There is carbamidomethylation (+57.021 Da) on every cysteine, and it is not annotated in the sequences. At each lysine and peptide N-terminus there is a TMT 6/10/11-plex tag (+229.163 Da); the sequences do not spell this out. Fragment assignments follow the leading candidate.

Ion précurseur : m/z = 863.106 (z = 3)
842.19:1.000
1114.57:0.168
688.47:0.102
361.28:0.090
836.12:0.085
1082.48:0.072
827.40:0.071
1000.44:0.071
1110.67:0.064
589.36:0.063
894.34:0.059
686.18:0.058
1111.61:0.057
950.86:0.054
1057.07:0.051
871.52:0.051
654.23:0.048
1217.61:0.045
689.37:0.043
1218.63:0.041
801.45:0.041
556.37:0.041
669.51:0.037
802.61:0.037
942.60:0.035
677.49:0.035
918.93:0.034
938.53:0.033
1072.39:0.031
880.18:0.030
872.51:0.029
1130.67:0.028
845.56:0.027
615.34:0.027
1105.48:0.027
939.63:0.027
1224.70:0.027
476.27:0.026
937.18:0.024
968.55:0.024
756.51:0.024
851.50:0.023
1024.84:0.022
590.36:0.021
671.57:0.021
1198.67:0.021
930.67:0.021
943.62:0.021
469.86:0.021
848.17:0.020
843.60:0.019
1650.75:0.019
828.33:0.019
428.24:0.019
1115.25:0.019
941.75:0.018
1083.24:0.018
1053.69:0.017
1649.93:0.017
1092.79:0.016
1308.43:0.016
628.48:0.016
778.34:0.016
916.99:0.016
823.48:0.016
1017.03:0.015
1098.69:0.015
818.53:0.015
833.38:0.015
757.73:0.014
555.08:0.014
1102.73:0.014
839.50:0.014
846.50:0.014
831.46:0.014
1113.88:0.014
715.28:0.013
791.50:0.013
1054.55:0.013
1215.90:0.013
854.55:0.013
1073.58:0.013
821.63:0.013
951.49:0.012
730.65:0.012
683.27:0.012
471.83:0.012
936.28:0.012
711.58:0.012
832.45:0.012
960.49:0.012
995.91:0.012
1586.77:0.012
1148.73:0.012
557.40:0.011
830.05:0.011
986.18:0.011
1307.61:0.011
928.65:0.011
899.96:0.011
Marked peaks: 361.28 = y3, 476.27 = y4, 589.36 = y5, 688.47 = y6, 801.45 = y7, 938.53 = y8, 469.86 = y8++, 1110.67 = y10, 556.37 = b3, 669.51 = b4, 756.51 = b5, 871.52 = b6, 942.60 = b7, 1217.61 = b9, 557.40 = b3 13C, 590.36 = y5 13C, 689.37 = y6 13C, 872.51 = b6 13C, 943.62 = b7 13C, 1218.63 = b9 13C
Putative IDs:
#1 VVQLSDACDM[Oxidation]LGDHIVLDSVR [99%]
Modified residues: oxidation on M10
Bonds covered: 13 of 20
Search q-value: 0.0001
From protein: Schlafen family member 11 (SLFN11, Q7Z7L1)
Species: Homo sapiens
Residues the ladder does not order: V1-Q3, C8-D9, M10-L11, G12-D13, S19-R21

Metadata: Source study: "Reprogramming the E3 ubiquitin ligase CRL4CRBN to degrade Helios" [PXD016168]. The sample under study is from Homo sapiens. The protein sample was treated with trypsin for digestion. Recorded with CID fragmentation (instrument: Orbitrap Fusion Lumos). Low-resolution MS/MS; allow 0.5 m/z on fragment masses.